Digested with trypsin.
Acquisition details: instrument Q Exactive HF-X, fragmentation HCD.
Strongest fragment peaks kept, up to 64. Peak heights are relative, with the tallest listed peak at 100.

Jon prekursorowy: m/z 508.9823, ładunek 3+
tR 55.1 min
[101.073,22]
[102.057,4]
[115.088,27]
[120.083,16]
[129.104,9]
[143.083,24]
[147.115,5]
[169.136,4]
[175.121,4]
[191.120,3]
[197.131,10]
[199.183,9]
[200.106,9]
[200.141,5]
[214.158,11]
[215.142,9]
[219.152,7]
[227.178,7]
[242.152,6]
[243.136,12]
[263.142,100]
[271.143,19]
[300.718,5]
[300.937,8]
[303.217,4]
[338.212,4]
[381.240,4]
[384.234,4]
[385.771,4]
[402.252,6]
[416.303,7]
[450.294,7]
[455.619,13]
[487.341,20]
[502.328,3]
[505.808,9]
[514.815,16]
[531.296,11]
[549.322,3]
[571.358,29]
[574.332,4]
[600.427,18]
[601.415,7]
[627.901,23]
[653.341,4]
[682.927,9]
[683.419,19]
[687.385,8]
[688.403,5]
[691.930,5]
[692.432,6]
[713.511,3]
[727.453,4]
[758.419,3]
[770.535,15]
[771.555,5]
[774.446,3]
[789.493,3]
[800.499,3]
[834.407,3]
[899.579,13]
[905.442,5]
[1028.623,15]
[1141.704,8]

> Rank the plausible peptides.
AAQILEEGLLALRK
Estimated confidence: 99%

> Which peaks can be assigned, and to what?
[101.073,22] [Q immonium]
[102.057,4] [E immonium]
[115.088,27] [a2]
[120.083,16] [n/a]
[129.104,9] [y1-H2O]
[143.083,24] [b2]
[147.115,5] [y1]
[169.136,4] [n/a]
[175.121,4] [n/a]
[191.120,3] [n/a]
[197.131,10] [n/a]
[199.183,9] [internal IL-CO]
[200.106,9] [internal AQ]
[200.141,5] [y3-NH3(2+)]
[214.158,11] [internal QI-CO]
[215.142,9] [internal LE-CO]
[219.152,7] [n/a]
[227.178,7] [internal IL]
[242.152,6] [internal QI]
[243.136,12] [internal LE]
[263.142,100] [n/a]
[271.143,19] [b3]
[300.718,5] [y5(2+)]
[300.937,8] [n/a]
[303.217,4] [y2]
[338.212,4] [n/a]
[381.240,4] [n/a]
[384.234,4] [n/a]
[385.771,4] [y7(2+)]
[402.252,6] [n/a]
[416.303,7] [y3]
[450.294,7] [y8(2+)]
[455.619,13] [n/a]
[487.341,20] [y4]
[502.328,3] [n/a]
[505.808,9] [y9-H2O(2+)]
[514.815,16] [y9(2+)]
[531.296,11] [n/a]
[549.322,3] [n/a]
[571.358,29] [y10(2+)]
[574.332,4] [n/a]
[600.427,18] [y5]
[601.415,7] [n/a]
[627.901,23] [y11(2+)]
[653.341,4] [n/a]
[682.927,9] [y12-H2O(2+)]
[683.419,19] [y12-NH3(2+)]
[687.385,8] [n/a]
[688.403,5] [n/a]
[691.930,5] [y12(2+)]
[692.432,6] [y12(2+)+i]
[713.511,3] [y6]
[727.453,4] [y13(2+)]
[758.419,3] [n/a]
[770.535,15] [y7]
[771.555,5] [n/a]
[774.446,3] [n/a]
[789.493,3] [n/a]
[800.499,3] [n/a]
[834.407,3] [n/a]
[899.579,13] [y8]
[905.442,5] [n/a]
[1028.623,15] [y9]
[1141.704,8] [y10]

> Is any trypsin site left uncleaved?
1 altogether: after R13.

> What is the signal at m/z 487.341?
The peak at m/z 487.341 is y4: the last 4 residues (ALRK), charge 1+.